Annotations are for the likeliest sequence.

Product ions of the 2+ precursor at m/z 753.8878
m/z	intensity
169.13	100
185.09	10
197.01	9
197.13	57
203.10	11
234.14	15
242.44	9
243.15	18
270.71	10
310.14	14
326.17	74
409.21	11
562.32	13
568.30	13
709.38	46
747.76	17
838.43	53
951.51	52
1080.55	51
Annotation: 169.13 internal PV-CO | 197.13 internal PV | 203.10 a2 | 234.14 y2 | 310.14 b3-H2O | 326.17 internal PVE | 409.21 b4-H2O | 562.32 y5 | 568.30 internal PVELE | 709.38 y6 | 838.43 y7 | 951.51 y8 | 1080.55 y9
Sequence: ETPVELEFSQISK 99%
Mods: none
Chemical formula: C67H107N15O24
Error: -0.2 ppm
Intensity explained: 87%
Backbone bonds with an ion: 6 of 12
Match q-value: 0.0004
Neutral mass: 1505.761 Da
Order not shown by the fragments: E1-V4, S9-I11, S12-K13

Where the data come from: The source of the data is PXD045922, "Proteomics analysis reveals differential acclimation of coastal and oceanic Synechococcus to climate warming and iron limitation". Sample details: organism: Synechococcus sp; material: cells; medium: Aquil synthetic seawater. Proteins were subjected to digestion with trypsin. MS/MS acquired on Q Exactive.